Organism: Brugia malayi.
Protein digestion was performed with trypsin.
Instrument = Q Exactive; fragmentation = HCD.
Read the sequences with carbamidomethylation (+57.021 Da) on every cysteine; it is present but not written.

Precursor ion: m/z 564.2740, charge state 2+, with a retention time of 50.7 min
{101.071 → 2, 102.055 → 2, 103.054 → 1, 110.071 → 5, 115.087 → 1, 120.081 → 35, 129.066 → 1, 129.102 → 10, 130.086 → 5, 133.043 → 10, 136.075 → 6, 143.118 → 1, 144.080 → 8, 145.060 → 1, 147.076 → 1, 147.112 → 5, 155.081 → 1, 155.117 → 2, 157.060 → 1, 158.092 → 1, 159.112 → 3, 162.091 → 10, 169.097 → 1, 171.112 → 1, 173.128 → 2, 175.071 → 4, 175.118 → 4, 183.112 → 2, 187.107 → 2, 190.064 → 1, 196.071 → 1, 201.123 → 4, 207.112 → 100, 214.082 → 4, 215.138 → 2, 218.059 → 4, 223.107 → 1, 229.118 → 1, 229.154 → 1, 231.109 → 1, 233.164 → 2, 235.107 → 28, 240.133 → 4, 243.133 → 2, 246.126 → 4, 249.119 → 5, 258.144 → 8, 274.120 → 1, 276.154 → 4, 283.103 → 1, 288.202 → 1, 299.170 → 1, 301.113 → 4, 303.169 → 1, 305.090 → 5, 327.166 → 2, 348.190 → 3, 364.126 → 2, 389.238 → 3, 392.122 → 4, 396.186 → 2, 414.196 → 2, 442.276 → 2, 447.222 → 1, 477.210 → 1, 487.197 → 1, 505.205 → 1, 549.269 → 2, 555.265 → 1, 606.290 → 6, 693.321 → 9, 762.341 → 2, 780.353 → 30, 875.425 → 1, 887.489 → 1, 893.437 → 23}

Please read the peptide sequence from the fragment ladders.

The uncharged mass of the precursor at m/z 564.2740 (2+) is 1126.533 Da.

Take water plus a proton (19.018) as the start and read the y series from the C-terminus:
y1 147.112: +128.094 = K
y2 276.154: +129.042 = E
y3 389.238: +113.084 = L/I
y4 549.269: +160.031 = C(+57.02)
y5 606.290: +57.021 = G
y6 693.321: +87.031 = S
y7 780.353: +87.032 = S
y8 893.437: +113.084 = L/I
Subtract the last y ion from the whole peptide (MH+): 234.10 = possibly A + Y, or F + S, or H + P

Series: b; read from: N-terminus; start: a proton (1.007):
b2 235.107: +234.100 = possibly A + Y, or F + S, or H + P
b3 348.190: +113.083 = L/I

Partial sequence: (234.100 Da)LSSGCLEK. I and L are not distinguished.

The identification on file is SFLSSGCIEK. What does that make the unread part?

234.100 = SF (calculated 234.100)
Calculated mass 1126.533 Da; observed 1126.533 Da.

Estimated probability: 0.99
Peaks accounted for:
* 207.112 = a2+
* 120.081 = imm. F
* 780.353 = y7+
* 235.107 = b2+
* 893.437 = y8+
* 133.043 = imm. C(cam)
* 129.102 = y1-H2O+
* 693.321 = y6+
* 258.144 = y2-H2O+
* 606.290 = y5+
* 147.112 = y1+
* 305.090 = internal SGC
* 130.086 = y1-NH3+
* 276.154 = y2+
* 218.059 = internal GC
* 201.123 = internal LS
* 246.126 = internal CI-CO
* 392.122 = internal SSGC
* 175.071 = internal SS
* 348.190 = b3+
* 389.238 = y3+
* 183.112 = internal LS-H2O
* 173.128 = internal LS-CO
* 243.133 = internal IE
* 215.138 = internal IE-CO
* 102.055 = imm. E
* 762.341 = y7-H2O+
* 549.269 = y4+
* 875.425 = y8-H2O+
* 145.060 = internal SG
* 447.222 = y8++
* 157.060 = internal SS-H2O
* 555.265 = prec-H2O++
* 147.076 = internal SS-CO
* 274.120 = internal CI
* 190.064 = internal GC-CO